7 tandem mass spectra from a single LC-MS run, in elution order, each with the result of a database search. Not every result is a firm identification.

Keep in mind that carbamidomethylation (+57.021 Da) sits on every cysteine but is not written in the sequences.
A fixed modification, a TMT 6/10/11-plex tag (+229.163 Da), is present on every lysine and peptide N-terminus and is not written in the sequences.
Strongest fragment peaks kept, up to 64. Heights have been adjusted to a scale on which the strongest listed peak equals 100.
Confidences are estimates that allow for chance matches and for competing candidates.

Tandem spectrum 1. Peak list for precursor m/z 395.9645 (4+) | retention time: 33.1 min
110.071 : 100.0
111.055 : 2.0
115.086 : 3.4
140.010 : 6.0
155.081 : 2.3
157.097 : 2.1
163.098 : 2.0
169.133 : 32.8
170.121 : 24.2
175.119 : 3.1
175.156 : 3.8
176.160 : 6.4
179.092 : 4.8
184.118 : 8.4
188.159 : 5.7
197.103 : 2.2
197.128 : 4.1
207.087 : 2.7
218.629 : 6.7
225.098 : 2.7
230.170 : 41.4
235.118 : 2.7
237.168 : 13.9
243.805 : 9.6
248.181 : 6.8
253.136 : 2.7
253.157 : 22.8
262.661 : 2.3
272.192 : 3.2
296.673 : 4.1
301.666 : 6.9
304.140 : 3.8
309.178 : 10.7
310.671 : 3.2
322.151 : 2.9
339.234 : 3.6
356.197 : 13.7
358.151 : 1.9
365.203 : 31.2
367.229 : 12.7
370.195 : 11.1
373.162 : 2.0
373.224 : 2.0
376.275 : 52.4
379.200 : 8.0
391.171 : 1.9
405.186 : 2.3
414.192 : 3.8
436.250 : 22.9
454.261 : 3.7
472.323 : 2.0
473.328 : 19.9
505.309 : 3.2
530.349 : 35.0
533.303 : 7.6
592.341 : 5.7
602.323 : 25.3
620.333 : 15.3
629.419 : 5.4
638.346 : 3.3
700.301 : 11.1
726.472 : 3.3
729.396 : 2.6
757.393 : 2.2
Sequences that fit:
  HS[Phospho]PSHPVGPK (prob. 95%)
Modifications: phosphorylation on S2
Matched intensity: 64%
Protein: Trinucleotide repeat-containing gene 6B protein (TNRC6B, Q9UPQ9)
Precursor neutral mass: 1579.829 Da
Assignments: immonium H (110.071) | internal GP (155.081) | internal VG (157.097) | internal PV-CO (169.133) | b1^2 (184.118) | internal SH-CO (197.103) | internal PV (197.128) | internal SH-H2O (207.087) | b2-H3PO4^2 (218.629) | internal SH (225.098) | intact tag (230.170) | internal HP (235.118) | y2^2 (237.168) | y8^4 (262.661) | internal PSH-H2O (304.140) | b4-H3PO4^2 (310.671) | internal PSH (322.151) | a1 (339.234) | b1 (367.229) | y1 (376.275) | b5-H3PO4^2 (379.200) | b2-H3PO4 (436.250) | y2 (473.328) | y3 (530.349) | b3-H3PO4 (533.303) | b4-H3PO4 (620.333) | y4 (629.419) | b4-H2O (700.301) | y5 (726.472) | b5-H3PO4 (757.393)

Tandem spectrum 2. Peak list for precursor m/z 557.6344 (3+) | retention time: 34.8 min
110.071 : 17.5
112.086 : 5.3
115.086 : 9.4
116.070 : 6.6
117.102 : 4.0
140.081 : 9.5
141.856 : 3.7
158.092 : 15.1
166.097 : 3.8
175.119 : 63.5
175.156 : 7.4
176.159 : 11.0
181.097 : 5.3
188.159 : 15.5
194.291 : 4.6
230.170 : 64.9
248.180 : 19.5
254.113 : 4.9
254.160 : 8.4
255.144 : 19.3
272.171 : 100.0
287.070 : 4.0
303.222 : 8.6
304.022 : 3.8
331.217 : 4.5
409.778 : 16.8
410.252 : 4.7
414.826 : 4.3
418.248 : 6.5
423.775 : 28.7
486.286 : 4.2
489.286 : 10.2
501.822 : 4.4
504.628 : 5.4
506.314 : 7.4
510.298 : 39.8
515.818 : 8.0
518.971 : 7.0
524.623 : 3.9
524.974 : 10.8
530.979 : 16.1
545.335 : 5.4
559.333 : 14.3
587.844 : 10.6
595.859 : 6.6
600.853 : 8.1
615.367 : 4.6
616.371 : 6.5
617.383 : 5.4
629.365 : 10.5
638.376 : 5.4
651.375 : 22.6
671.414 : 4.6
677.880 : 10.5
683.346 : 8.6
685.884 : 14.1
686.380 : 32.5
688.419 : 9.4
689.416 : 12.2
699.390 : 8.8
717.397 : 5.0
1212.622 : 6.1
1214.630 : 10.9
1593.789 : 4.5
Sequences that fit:
  TSAKPSSTT[Phospho]PR (prob. 75%)
  TSAKPSST[Phospho]TPR (prob. 20%)
Protein: Microtubule-associated protein 4 (MAP4, P27816)
Precursor neutral mass: 1669.881 Da
Assignments under the best match: immonium R-NH3 (112.086) | y1-NH3 (158.092) | y1 (175.119) | intact tag (230.170) | y2-H2O (254.160) | y2-NH3 (255.144) | y2 (272.171) | a1 (303.222) | b1 (331.217) | b2 (418.248) | b4^2 (423.775) | b3 (489.286) | b6^2 (515.818) | precursor-H3PO4^3 (524.974) | b7^2 (559.333) | b8-H2O^2 (600.853) | b9-H3PO4^2 (651.375)

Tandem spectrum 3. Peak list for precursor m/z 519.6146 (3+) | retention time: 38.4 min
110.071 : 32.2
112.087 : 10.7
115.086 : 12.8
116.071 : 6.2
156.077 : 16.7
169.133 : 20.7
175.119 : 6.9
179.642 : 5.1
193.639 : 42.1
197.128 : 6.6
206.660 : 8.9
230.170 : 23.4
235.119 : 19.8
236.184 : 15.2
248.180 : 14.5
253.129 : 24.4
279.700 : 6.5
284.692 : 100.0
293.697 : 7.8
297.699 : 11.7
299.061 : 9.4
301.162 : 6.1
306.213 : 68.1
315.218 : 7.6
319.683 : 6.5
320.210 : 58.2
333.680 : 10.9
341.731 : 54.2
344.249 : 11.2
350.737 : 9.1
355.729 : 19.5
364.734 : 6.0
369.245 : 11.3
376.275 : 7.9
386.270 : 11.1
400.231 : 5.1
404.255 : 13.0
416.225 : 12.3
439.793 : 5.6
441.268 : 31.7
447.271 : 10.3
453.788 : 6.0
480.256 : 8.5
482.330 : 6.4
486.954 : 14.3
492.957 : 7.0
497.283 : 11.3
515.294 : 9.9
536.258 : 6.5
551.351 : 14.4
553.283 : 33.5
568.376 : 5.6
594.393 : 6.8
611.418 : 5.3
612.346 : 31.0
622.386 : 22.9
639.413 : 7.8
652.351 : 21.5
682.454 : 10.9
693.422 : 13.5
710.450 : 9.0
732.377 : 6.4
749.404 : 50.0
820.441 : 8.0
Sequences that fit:
  RIS[Phospho]AAPVGSRPH (prob. 45%)
  something unlisted (prob. 55%)
Precursor neutral mass: 1555.822 Da
Assignments: immonium H (110.071) | immonium R-NH3 (112.087) | y1 (156.077) | internal PV-CO (169.133) | b1^2 (193.639) | internal PV (197.128) | intact tag (230.170) | y2-H2O (235.119) | y2 (253.129) | b3-H3PO4^2 (284.692) | internal GSR (301.162) | b4-H3PO4^2 (320.210) | b3^2 (333.680) | b5-H3PO4^2 (355.729) | b1 (386.270) | internal VGSR (400.231) | b6-H3PO4^2 (404.255) | b7-H3PO4^2 (453.788) | b2-NH3 (482.330) | precursor-H3PO4^3 (486.954) | internal PVGSR (497.283) | y5-NH3 (536.258) | y5 (553.283) | b3-H3PO4 (568.376) | b4-H3PO4 (639.413) | y6 (652.351) | b5-H3PO4 (710.450) | y7-NH3 (732.377) | y7 (749.404) | y8 (820.441)

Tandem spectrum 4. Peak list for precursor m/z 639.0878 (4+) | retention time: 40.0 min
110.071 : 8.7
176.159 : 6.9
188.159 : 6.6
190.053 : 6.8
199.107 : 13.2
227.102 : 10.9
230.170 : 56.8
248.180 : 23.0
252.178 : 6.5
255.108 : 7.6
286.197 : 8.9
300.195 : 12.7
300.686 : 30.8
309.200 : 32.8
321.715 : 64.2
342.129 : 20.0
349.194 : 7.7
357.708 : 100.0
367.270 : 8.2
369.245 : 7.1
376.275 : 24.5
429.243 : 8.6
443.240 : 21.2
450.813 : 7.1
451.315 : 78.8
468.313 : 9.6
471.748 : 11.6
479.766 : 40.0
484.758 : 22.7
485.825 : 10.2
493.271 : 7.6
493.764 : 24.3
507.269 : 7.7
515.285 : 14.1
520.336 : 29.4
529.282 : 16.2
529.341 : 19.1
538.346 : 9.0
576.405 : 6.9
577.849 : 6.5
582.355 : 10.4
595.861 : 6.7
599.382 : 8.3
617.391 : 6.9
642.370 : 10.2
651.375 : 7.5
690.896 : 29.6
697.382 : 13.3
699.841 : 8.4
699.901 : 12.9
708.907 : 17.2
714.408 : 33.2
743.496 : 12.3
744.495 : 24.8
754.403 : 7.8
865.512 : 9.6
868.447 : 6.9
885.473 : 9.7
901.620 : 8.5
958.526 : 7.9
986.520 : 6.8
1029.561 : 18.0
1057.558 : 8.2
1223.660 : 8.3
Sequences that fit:
  RVNN[Deamidated]GNT[Phospho]APEDSSPAKK (prob. 80%)
  something unlisted (prob. 20%)
Precursor neutral mass: 2552.322 Da
Assignments: internal PE-CO (199.107) | internal PE (227.102) | intact tag (230.170) | b3^2 (300.195) | internal PED (342.129) | b4-NH3^2 (349.194) | b4^2 (357.708) | y2^2 (367.270) | y1 (376.275) | b6^2 (443.240) | y4^2 (451.315) | b2-NH3 (468.313) | b7-H3PO4^2 (484.758) | y5-H2O^2 (485.825) | y6-H2O^2 (529.341) | y6^2 (538.346) | b3-NH3 (582.355) | y7^2 (595.861) | b3 (599.382) | y8-H2O^2 (651.375) | b4-NH3 (697.382) | y9-H2O^2 (699.901) | y9^2 (708.907) | b4 (714.408) | b5-NH3 (754.403) | b6-NH3 (868.447) | b6 (885.473) | y4 (901.620)

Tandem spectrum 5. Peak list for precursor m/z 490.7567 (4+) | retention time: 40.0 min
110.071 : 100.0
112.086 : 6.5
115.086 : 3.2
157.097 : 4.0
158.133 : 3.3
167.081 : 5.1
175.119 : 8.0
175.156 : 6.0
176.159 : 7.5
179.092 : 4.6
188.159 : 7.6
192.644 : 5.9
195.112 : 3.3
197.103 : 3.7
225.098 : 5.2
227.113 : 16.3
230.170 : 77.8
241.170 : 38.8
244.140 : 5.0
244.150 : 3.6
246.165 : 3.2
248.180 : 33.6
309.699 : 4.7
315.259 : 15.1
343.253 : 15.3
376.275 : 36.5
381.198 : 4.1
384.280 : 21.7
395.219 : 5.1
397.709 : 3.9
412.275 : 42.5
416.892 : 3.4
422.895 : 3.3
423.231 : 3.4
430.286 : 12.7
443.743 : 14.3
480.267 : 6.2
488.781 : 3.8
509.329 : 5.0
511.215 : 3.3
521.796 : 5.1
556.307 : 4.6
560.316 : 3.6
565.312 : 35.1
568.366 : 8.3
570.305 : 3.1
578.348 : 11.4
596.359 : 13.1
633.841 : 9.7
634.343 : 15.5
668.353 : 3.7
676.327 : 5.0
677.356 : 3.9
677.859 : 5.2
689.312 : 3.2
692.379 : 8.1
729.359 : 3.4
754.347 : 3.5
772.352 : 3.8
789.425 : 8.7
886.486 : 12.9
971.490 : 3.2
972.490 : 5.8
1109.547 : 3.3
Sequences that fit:
  IS[Phospho]PSHSRPPGGSDK (prob. 90%)
  ISPS[Phospho]HSRPPGGSDK (prob. 5%)
Modifications: phosphorylation on S2
Matched intensity: 63%
Protein: Mediator of RNA polymerase II transcription subunit 1 (MED1, Q15648)
Precursor neutral mass: 1958.998 Da
Termini: one end was not made by the enzyme
Assignments under the best match: immonium H (110.071) | immonium R-NH3 (112.086) | internal PP (195.112) | internal SH-CO (197.103) | internal SH (225.098) | intact tag (230.170) | internal SR (244.140) | a1 (315.259) | b1 (343.253) | y1 (376.275) | internal HSR (381.198) | y6^2 (395.219) | b2-H3PO4 (412.275) | y10^3 (422.895) | y10^3 13C (423.231) | y7^2 (443.743) | b7-H3PO4^2 (488.781) | b3-H3PO4 (509.329) | internal PPGGSD (511.215) | y8^2 (521.796) | y9-H2O^2 (556.307) | y9^2 (565.312) | b4-H3PO4 (596.359) | y10^2 (633.841) | y11-H2O^2 (668.353) | b4-H2O (676.327) | y11^2 (677.356) | y11^2 13C (677.859) | y5 (692.379) | y6 (789.425) | y7 (886.486)

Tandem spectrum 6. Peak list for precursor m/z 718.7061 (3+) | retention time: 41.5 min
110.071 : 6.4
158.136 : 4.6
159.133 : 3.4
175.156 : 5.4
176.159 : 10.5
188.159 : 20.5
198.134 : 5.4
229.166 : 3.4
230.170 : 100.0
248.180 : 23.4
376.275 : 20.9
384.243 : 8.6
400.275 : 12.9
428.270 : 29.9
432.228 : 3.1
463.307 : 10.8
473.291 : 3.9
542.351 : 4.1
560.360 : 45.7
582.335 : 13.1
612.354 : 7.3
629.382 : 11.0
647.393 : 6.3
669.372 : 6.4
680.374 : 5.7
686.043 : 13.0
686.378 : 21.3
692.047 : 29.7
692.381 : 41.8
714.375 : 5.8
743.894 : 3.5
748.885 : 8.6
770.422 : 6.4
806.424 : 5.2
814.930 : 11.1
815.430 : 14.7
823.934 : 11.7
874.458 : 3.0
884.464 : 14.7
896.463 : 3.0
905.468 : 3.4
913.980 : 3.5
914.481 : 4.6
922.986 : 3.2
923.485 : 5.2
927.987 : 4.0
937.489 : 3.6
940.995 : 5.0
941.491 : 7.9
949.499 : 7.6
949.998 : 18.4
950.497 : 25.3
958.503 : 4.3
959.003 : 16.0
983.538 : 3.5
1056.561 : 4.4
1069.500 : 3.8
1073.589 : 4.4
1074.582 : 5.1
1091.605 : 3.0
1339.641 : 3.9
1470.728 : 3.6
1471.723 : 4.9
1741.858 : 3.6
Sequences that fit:
  PTPSGTNVGSSGRS[Phospho]PSK (prob. 85%)
  PTPSGTNVGSS[Phospho]GRSPSK (prob. 5%)
  PTPSGTNVGS[Phospho]SGRSPSK (prob. 5%)
Modifications: phosphorylation on S14
Matched intensity: 49%
Protein: Protein transport protein Sec61 subunit beta (SEC61B, P60468)
Precursor neutral mass: 2153.096 Da
Termini: one end was not made by the enzyme
Assignments under the best match: intact tag (230.170) | y1 (376.275) | a2 (400.275) | b2 (428.270) | y2 (463.307) | y3-H2O (542.351) | y3 (560.360) | b4 (612.354) | y4-H3PO4 (629.382) | b5 (669.372) | precursor-H3PO4^3 (686.043) | precursor-H3PO4^3 13C (686.378) | b13^2 (714.375) | b14-H3PO4^2 (748.885) | b6 (770.422) | y15-H3PO4^2 (814.930) | y15-H3PO4^2 13C (815.430) | b7 (884.464) | b8 (983.538) | y9-H3PO4 (1073.589)

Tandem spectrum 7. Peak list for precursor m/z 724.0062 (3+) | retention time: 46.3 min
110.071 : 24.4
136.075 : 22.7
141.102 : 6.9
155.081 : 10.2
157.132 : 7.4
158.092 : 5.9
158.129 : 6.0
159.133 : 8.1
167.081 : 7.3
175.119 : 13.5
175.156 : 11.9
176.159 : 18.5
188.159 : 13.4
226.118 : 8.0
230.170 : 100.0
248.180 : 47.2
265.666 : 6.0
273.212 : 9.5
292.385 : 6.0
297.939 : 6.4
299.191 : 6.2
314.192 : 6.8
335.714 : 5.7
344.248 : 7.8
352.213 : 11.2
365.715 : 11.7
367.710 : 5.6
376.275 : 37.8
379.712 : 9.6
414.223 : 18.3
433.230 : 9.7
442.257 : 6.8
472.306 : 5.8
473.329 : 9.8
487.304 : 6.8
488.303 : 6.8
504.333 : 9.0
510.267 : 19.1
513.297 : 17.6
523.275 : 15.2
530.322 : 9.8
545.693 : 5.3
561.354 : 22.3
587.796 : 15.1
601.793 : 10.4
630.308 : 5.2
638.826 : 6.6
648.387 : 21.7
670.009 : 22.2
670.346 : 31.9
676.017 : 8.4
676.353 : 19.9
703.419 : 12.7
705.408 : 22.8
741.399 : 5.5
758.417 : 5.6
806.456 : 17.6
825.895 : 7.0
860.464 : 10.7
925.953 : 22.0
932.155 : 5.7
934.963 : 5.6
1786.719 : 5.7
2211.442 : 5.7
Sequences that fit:
  GSRPMS[Phospho]M[Oxidation]YETGSGQK (prob. 95%)
  GSRPMSM[Oxidation]Y[Phospho]ETGSGQK (prob. 5%)
Modifications: phosphorylation on S6 and oxidation on M7
Matched intensity: 38%
Protein: ARF GTPase-activating protein GIT2 (GIT2, Q14161)
Precursor neutral mass: 2168.997 Da
Assignments under the best match: immonium Y (136.075) | intact tag (230.170) | b3^2 (265.666) | b4^2 (314.192) | y1 (376.275) | b5^2 (379.712) | b6-H3PO4^2 (414.223) | y2-NH3 (487.304) | y2 (504.333) | b3-NH3 (513.297) | b3 (530.322) | y3 (561.354) | y4 (648.387) | y5 (705.408) | b5 (758.417) | y6 (806.456)

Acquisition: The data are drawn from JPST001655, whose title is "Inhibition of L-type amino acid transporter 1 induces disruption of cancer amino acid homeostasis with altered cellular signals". The sample was sourced from Homo sapiens. Phosphoproteomics of three human biliary tract cancer cell lines treated briefly with the LAT1 inhibitor JPH203 versus untreated controls. Cells were treated for 15 or 30 minutes to find immediate phosphorylation signaling changes. The sample: material: biliary tract cancer cells; strain: KKU-100; time: 30 min; extract: Fe(III)-IMAC phosphopeptide enrichment. The enzyme used for digestion was trypsin. The peptides were measured on Q Exactive.